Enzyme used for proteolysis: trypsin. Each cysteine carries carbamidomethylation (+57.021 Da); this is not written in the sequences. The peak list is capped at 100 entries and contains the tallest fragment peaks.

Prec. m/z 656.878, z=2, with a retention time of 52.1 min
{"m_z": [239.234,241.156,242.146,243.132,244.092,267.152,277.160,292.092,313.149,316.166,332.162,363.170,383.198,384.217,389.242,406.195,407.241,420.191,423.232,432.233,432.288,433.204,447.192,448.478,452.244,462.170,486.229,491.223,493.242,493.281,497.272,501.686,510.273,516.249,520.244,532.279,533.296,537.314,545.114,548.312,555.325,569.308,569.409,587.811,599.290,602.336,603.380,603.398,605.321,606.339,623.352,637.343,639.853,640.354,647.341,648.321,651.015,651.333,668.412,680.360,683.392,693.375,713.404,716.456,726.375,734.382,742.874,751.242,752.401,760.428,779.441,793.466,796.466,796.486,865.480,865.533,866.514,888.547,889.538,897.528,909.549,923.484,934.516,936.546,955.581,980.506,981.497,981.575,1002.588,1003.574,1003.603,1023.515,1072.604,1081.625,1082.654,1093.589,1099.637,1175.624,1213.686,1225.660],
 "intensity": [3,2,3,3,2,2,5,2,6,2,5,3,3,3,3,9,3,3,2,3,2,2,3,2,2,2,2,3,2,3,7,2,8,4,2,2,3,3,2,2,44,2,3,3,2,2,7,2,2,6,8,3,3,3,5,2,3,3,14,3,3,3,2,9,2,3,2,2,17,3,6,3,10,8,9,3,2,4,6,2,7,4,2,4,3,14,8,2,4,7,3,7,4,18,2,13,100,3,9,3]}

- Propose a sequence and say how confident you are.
  VNPNTALTLLEK - 99%

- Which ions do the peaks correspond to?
  y3 (389.242), y9-NH3(2+) (493.281), int PNTAL (497.272), y5 (603.380), y6 (716.456), y8 (888.547), y9 (1002.588), y10-H2O (1081.625), y10 (1099.637), y11 (1213.686)
Probable second peptide in the scan: LEYLQIPPVSR/2 at m/z 657.88, with y5 (555.325), b5 (647.341), y6 (668.412), b6 (760.428)